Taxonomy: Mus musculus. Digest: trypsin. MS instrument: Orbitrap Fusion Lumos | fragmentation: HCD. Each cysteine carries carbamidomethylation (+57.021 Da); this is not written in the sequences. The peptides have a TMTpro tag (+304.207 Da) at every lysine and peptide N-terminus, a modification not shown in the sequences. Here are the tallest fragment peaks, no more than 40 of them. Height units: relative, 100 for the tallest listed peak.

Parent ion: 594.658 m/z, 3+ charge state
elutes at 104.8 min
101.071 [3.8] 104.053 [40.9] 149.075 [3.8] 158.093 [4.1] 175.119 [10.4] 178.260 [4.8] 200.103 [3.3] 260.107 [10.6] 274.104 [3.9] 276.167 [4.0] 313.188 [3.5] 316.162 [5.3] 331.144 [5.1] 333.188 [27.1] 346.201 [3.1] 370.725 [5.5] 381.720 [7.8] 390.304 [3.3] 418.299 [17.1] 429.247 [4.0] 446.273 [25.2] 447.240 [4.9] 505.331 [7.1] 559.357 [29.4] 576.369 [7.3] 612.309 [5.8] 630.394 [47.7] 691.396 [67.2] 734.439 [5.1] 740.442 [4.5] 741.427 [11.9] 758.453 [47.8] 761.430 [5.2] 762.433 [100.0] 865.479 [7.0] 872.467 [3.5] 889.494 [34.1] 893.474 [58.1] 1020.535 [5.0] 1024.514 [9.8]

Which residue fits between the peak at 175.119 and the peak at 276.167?
gap=101.048; residue=threonine (T); residue mass=101.048

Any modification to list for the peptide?
The answer is no.

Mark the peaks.
y1	175.119
y2	276.167
y3	333.188
y4	446.273
y5	559.357
y6	630.394
y7	758.453
y8	889.494
y9	1020.535
b1	418.299
b2	505.331
b3	576.369
b4	691.396
b5	762.433
b6	893.474
b7	1024.514
y1-17	158.093
y3-17	316.162
y4-17	429.247
y7-18	740.442
y7-17	741.427
y7-18^2+	370.725
y8-17	872.467
a1	390.304
a5	734.439
a6	865.479
int QA	200.103
int MQ	260.107
int SAD	274.104
int QAL	313.188
int MQA	331.144
immonium Q	101.071
immonium M	104.053

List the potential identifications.
ISADAMMQALLGTR - 0.99

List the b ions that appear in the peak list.
b1, b2, b3, b4, b5, b6 and b7.

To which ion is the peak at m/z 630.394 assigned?
mz=630.394; ion=y6; description=the last 6 residues (ALLGTR), charge 1+

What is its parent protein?
Troponin I, cardiac muscle (Tnni3, P48787), residues 150 to 163.

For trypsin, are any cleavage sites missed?
No.